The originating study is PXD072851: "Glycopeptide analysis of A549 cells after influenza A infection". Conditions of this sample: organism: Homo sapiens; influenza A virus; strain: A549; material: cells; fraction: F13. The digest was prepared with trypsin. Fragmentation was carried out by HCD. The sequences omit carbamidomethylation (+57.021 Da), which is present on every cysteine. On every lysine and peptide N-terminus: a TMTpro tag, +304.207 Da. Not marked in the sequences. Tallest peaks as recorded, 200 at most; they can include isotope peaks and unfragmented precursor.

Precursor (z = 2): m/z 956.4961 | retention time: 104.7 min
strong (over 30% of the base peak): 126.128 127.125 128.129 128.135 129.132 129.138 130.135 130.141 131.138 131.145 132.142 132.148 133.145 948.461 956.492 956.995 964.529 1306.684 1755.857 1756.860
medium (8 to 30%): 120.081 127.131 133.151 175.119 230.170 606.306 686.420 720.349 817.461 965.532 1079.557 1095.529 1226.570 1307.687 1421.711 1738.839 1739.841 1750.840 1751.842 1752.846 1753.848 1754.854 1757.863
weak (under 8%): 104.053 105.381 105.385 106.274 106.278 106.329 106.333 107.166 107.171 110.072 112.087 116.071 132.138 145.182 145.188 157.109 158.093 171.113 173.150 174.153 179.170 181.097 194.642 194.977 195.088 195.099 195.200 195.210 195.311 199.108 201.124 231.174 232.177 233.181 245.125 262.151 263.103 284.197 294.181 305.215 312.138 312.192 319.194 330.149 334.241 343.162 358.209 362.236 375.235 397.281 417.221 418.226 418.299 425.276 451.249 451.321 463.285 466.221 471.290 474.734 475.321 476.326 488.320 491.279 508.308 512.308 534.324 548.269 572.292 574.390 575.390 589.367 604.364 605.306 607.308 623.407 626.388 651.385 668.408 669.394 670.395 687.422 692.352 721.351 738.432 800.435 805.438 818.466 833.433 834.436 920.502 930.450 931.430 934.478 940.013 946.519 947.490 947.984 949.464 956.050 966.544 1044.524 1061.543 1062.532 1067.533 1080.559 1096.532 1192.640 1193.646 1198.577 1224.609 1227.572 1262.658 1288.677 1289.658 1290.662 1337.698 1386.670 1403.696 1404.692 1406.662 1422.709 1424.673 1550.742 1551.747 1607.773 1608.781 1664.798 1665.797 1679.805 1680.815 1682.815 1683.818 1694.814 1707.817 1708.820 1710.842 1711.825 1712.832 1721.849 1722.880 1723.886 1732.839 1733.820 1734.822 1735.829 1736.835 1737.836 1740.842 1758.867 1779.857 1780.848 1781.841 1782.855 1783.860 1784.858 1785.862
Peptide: GEDNIDFMPTILSR
Confidence: confident, 99%
Runners-up: none found
Precursor error: +2.3 ppm
Matched intensity: 78%
Bonds covered: 13 of 13
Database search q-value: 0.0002
Protein: DNA replication licensing factor MCM5 (MCM5, P33992)
Neutral mass: 1910.978 Da
Residues the ladder does not order: none
Peak labels: imm(M) = 104.053, imm(R-NH3) = 112.087, imm(F) = 120.081, reporter = 126.128, reporter = 127.125, reporter = 127.131, reporter = 128.129, reporter = 128.135, reporter = 129.132, reporter = 129.138, reporter = 130.135, reporter = 130.141, reporter = 131.138, reporter = 131.145, reporter = 132.138, reporter = 132.142, reporter = 132.148, reporter = 133.145, reporter = 133.151, y1-H2O = 157.109, y1-NH3 = 158.093, internal PT-CO = 171.113, y1 = 175.119, internal PT-H2O = 181.097, internal PT = 199.108, internal LS = 201.124, y2-NH3 = 245.125, y2 = 262.151, internal DF = 263.103, internal PTI-H2O = 294.181, cleaved tag = 305.215, internal MPT-H2O = 312.138, internal PTI = 312.192, internal MPT = 330.149, a1 = 334.241, internal DNI = 343.162, y3-NH3 = 358.209, b1 = 362.236, y3 = 375.235, internal PTIL = 425.276, a2 = 463.285, y4-NH3 = 471.290, y4 = 488.320, b2 = 491.279, internal PTILS = 512.308, y5 = 589.367, b3 = 606.306, b3 iso1 = 607.308, y6-H2O = 668.408, y6-NH3 = 669.394, y6-NH3 iso1 = 670.395, y6 = 686.420, y6 iso1 = 687.422, a4 = 692.352, b4 = 720.349, b4 iso1 = 721.351, y7-NH3 = 800.435, a5 = 805.438, y7 = 817.461, y7 iso1 = 818.466, b5 = 833.433, b5 iso1 = 834.436, b6-H2O = 930.450, b6-NH3 = 931.430, y8-H2O = 946.519, prec-H2O(2+) = 947.490, prec-H2O(2+) iso1 = 947.984, b6 = 948.461, b6 iso1 = 949.464, prec(2+) = 956.492, prec(2+) iso1 = 956.995, y8 = 964.529, y8 iso1 = 965.532, y8 iso2 = 966.544, y9-H2O = 1061.543, y9-NH3 = 1062.532, a7 = 1067.533, y9 = 1079.557, y9 iso1 = 1080.559, b7 = 1095.529, b7 iso1 = 1096.532, y10 = 1192.640, y10 iso1 = 1193.646, a8 = 1198.577, b8 = 1226.570, b8 iso1 = 1227.572, y11-H2O = 1288.677, y11-NH3 = 1289.658, y11-NH3 iso1 = 1290.662, y11 = 1306.684, y11 iso1 = 1307.687, y12-H2O = 1403.696, y12-NH3 = 1404.692, b10-H2O = 1406.662, y12 = 1421.711, y12 iso1 = 1422.709, b10 = 1424.673, y13 = 1550.742, y13 iso1 = 1551.747